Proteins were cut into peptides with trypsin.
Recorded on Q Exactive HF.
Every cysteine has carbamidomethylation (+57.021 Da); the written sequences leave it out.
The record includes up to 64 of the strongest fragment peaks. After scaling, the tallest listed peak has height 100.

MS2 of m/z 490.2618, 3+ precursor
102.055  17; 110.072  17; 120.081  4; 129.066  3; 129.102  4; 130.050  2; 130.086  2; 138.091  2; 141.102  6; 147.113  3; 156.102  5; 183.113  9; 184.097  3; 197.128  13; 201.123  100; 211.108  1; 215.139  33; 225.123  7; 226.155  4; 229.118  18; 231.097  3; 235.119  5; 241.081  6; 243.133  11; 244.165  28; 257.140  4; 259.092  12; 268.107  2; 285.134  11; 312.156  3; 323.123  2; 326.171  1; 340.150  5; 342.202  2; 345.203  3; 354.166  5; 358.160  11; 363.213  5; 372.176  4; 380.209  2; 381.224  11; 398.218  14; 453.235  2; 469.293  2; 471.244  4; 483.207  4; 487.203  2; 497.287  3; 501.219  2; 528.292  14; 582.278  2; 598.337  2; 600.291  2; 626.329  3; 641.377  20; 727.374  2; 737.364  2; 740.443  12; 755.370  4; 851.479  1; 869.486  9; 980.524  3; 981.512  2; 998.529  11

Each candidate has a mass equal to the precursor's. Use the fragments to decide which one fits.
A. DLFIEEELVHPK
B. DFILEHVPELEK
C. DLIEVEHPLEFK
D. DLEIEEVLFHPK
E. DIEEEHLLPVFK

DLEIEEVLFHPK (D). Matching the b and y ions to the spectrum gives 5 for A, 3 for B, 5 for C, 12 for D and 5 for E.

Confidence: 99%
Fragment matches:
a2: 201.123
int(LE-28): 215.139
y2: 244.165
y5: 641.377
b2: 229.118
immonium H: 110.072
immonium E: 102.055
int(LFH): 398.218
y4: 528.292
int(EE): 259.092
y6: 740.443
int(LE): 243.133
b3: 358.160
int(FH): 285.134
y8: 998.529
y3: 381.224
y7: 869.486
int(LE-18): 225.123
int(EE-18): 241.081
int(HP): 235.119
int(EIE-18): 354.166
y3-18: 363.213
b3-18: 340.150
int(EIE): 372.176
y2-18: 226.155
immonium F: 120.081
y1-18: 129.102
b4: 471.244
int(FH-28): 257.140
y1: 147.113
y8-18: 980.524
int(VLFH): 497.287
int(EE-28): 231.097
b5: 600.291
b4-18: 453.235
b5-18: 582.278
y1-17: 130.086
int(EVL): 342.202
int(EIEE): 501.219
b2-18: 211.108
y7-18: 851.479